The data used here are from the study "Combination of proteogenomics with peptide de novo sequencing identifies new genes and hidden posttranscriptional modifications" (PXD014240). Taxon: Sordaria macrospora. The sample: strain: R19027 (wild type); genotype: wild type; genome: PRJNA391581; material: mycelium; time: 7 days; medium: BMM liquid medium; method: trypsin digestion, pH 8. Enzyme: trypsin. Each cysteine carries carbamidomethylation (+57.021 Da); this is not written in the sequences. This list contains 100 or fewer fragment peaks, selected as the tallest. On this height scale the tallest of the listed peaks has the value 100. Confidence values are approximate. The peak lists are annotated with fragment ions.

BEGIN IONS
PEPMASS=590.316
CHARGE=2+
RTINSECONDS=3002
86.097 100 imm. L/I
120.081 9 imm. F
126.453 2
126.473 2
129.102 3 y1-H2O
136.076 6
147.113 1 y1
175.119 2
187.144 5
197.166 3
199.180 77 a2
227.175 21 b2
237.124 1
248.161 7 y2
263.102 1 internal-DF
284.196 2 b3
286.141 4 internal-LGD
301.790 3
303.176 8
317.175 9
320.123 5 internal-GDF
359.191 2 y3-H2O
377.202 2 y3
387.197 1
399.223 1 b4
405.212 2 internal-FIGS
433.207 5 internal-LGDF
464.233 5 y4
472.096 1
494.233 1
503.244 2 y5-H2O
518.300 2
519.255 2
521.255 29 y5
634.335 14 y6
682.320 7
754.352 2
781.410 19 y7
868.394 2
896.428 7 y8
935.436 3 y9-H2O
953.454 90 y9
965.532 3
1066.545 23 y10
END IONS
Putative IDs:
* ILGDFIGSETK (0.99)
Molecular formula: C53H86N12O18 | Theoretical neutral mass: 1178.6183 Da | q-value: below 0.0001 | Protein: Ribosome maturation protein SDO1 (SMACR_01910, A0A8S8ZYL1) | Position in protein: 289-299